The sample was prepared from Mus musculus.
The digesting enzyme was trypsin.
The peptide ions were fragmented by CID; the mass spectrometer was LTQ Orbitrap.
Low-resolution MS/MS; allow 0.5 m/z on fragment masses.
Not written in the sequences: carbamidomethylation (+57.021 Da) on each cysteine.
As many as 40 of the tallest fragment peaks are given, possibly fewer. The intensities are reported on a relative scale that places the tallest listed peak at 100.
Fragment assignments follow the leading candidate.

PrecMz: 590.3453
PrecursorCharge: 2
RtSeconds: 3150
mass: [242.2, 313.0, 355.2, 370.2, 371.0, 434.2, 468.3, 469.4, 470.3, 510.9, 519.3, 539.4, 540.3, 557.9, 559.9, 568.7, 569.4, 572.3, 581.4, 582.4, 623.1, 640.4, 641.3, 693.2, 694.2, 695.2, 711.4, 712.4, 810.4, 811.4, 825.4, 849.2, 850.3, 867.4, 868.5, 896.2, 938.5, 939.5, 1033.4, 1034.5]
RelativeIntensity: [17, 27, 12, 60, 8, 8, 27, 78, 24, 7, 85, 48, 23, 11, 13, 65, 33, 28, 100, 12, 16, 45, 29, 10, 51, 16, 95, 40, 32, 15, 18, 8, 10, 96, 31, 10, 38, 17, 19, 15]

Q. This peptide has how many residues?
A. It has 10 residues.

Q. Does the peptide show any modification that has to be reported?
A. No, there is none to report.

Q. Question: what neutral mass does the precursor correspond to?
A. With 1.00728 as the proton mass, (m/z − 1.00728) × 2 = 1178.676 Da.

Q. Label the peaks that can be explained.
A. 938.5 (y8), 242.2 (b2 +KL), 1033.4 (b9), 468.3 (y4 or b4-NH3), 939.5 (y8 M+1), 1034.5 (b9 M+1)

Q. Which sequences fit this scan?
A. KLDKNLPSHK
Estimated confidence: 98%
Not ruled out: none in contention

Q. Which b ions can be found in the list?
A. b2 and b9.

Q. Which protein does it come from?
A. Hormonally up-regulated neu tumor-associated kinase (Hunk, O88866), residues 456 to 465.

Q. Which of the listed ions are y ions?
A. y8.